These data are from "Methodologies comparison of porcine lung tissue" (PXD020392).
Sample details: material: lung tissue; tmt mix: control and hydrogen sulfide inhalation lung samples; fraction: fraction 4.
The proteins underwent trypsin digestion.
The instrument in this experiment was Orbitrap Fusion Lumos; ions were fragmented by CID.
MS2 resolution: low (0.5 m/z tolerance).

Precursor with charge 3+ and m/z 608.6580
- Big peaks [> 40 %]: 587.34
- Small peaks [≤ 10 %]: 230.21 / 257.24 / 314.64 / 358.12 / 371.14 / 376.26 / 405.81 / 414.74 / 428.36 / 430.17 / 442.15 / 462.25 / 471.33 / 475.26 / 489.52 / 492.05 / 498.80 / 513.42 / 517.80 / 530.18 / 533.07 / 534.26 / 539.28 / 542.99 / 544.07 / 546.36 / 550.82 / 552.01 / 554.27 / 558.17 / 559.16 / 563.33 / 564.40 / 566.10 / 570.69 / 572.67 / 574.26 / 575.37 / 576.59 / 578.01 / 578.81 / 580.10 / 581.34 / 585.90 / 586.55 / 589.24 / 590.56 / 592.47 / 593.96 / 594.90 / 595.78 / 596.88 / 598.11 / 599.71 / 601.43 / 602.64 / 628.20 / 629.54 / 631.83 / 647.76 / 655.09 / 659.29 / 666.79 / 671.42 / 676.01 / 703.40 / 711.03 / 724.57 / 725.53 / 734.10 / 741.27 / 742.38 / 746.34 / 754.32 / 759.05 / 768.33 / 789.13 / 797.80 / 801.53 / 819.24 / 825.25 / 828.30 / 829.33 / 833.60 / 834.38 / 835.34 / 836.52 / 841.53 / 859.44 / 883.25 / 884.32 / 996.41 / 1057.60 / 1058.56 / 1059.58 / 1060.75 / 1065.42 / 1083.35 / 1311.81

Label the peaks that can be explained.
y1 376.26, y2 513.42, y6^2 471.33, b5 883.25, y3 628.20, y2^2 257.24, y9^2 666.79, b4 754.32, y5^2 414.74, b6 996.41, b5 M+1 884.32

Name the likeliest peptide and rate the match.
* [TMT6plex]-M[Oxidation]DYVEISIDHK[TMT6plex] 0.99